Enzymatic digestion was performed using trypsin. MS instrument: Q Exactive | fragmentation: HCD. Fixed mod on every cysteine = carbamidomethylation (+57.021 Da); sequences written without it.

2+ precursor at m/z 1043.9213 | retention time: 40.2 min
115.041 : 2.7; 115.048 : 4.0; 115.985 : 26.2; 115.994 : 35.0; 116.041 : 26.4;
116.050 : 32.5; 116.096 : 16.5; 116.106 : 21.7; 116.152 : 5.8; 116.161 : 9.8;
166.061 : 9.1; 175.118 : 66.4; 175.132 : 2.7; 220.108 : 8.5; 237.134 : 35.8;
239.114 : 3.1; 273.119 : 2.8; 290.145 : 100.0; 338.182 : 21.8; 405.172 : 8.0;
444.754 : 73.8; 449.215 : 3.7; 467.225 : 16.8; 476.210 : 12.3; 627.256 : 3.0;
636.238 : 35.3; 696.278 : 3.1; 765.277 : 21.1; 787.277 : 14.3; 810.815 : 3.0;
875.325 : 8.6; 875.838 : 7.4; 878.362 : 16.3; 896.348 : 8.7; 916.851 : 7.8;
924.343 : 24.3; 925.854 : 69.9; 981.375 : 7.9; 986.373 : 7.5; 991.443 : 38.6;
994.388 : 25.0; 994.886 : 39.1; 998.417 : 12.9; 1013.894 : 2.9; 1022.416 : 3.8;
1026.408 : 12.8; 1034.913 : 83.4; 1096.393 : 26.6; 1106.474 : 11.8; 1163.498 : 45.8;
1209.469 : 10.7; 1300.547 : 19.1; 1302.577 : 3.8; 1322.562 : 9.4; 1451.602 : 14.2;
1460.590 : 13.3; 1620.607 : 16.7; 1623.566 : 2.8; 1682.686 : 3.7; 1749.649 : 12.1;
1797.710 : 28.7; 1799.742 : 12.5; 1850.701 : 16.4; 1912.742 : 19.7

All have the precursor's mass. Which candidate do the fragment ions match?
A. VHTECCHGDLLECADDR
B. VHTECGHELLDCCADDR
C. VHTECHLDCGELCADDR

Choice A (VHTECCHGDLLECADDR). Matched b and y ions by option: 33 for A, 21 for B and 23 for C.

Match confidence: very high
Identified fragments: y1+ = 175.12, b2+ = 237.13, int(HT) = 239.11, y2-NH3+ = 273.12, y2+ = 290.15, b3+ = 338.18, y3+ = 405.17, b4-H2O+ = 449.22, b4+ = 467.23, y4+ = 476.21, b5+ = 627.26, y5+ = 636.24, y6+ = 765.28, b6+ = 787.28, y13++ = 810.82, y14++ = 875.33, y7+ = 878.36, a7+ = 896.35, y15-H2O++ = 916.85, b7+ = 924.34, y15++ = 925.85, b8+ = 981.38, y8+ = 991.44, y16++ = 994.39, y16++ 13C = 994.89, precursor-H2O++ = 1034.91, b9+ = 1096.39, y9+ = 1106.47, y10+ = 1163.50, b10+ = 1209.47, y11+ = 1300.55, b11+ = 1322.56, b12+ = 1451.60, y12+ = 1460.59, y13+ = 1620.61, b14+ = 1682.69, y14+ = 1749.65, b15+ = 1797.71, y15+ = 1850.70, b16+ = 1912.74